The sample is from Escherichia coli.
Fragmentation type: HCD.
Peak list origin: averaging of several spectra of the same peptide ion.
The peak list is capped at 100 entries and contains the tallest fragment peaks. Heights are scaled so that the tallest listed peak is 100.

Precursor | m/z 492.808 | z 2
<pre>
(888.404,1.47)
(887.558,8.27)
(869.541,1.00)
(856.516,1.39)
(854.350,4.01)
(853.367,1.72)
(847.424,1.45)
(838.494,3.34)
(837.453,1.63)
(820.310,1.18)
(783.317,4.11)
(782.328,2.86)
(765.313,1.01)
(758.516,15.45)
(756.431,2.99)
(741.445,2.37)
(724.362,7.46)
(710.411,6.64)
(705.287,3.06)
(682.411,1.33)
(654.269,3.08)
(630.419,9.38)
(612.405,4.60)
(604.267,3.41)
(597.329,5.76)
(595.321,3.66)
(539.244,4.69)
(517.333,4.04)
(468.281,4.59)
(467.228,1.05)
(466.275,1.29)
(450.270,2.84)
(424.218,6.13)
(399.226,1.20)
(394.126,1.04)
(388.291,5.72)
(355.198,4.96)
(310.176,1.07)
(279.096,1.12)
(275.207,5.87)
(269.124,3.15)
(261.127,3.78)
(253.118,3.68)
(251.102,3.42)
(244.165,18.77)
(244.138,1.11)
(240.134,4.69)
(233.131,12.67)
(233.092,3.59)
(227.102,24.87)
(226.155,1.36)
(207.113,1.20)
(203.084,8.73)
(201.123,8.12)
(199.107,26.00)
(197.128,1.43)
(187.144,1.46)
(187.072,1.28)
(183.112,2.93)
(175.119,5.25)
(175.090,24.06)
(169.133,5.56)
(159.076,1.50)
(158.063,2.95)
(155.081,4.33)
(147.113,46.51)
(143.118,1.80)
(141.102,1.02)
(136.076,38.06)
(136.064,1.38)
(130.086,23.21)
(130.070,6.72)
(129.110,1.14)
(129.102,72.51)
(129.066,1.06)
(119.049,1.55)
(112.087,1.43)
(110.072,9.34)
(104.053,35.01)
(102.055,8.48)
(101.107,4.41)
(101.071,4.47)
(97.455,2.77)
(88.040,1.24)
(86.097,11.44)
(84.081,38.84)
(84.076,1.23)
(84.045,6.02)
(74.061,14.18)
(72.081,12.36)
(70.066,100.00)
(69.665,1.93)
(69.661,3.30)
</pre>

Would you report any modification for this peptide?
No, nothing to report.

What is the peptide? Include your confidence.
PEKLELKK (99%)

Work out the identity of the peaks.
y1: 147.113
y2: 275.207
y3: 388.291
y4: 517.333
y5: 630.419
y6: 758.516
y7: 887.558
b2: 227.102
b3: 355.198
b4: 468.281
b5: 597.329
b6: 710.411
b7: 838.494
y1-H2O: 129.102
y1-NH3: 130.086
y5-H2O: 612.405
y7-H2O: 869.541
b4-H2O: 450.270
a2: 199.107
a6: 682.411
immonium P: 70.066
immonium E-H2O: 84.045
immonium K-NH3: 84.081
immonium L/I: 86.097
immonium K: 101.107
immonium E: 102.055

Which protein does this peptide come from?
Large ribosomal subunit protein bL33 (rpmG, P0A7N9), residues 31 to 38.

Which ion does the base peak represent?
It is immonium P at m/z 70.066: the immonium ion of proline.